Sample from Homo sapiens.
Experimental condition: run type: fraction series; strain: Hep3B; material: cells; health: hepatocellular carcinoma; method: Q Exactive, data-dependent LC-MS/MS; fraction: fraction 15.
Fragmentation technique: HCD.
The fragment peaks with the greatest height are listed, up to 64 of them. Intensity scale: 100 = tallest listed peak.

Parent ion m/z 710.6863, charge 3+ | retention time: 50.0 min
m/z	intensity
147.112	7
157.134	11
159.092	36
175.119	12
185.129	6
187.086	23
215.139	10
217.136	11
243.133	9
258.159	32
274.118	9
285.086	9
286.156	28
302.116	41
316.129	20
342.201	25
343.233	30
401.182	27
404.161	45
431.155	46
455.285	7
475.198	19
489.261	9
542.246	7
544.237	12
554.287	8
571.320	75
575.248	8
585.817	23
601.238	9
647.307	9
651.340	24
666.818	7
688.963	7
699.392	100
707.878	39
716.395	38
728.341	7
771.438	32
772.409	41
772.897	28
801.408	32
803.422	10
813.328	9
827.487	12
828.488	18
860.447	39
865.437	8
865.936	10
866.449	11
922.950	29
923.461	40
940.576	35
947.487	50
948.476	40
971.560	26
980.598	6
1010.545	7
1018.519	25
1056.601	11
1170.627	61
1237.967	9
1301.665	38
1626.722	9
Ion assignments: {"y1 +R": 175.12, "y3 +WQ": 489.26, "y5 +PI": 699.39, "y6 +K": 827.49, "y7 +I": 940.58, "y9 +N(deam)D": 1170.63, "y9 2+": 585.82, "y10 +M": 1301.67, "y10 2+": 651.34, "y11 2+ +L": 707.88, "y12 2+ +E": 772.41, "y13 2+ +W": 865.44, "y14 2+ +D": 922.95, "b2 +VW": 286.16, "b3 +D": 401.18, "a2": 258.16, "int DWE": 431.16, "int DWEL": 544.24, "imm. W": 159.09, "y13 2+ 13C": 865.94}
Suggested sequence: VWDWELMN(deam)DIKPIWQR 99%
Molecular formula: C100H144N24O26S
Calculated monoisotopic mass: 2129.0404 Da
Precursor error: -1.6 ppm
From protein: Endoplasmin (HSP90B1, P14625)
Position in protein: 330-345
Measured neutral mass: 2129.037 Da
Order not shown by the fragments: V1-W2, N8-D9, P12-I13, W14-Q15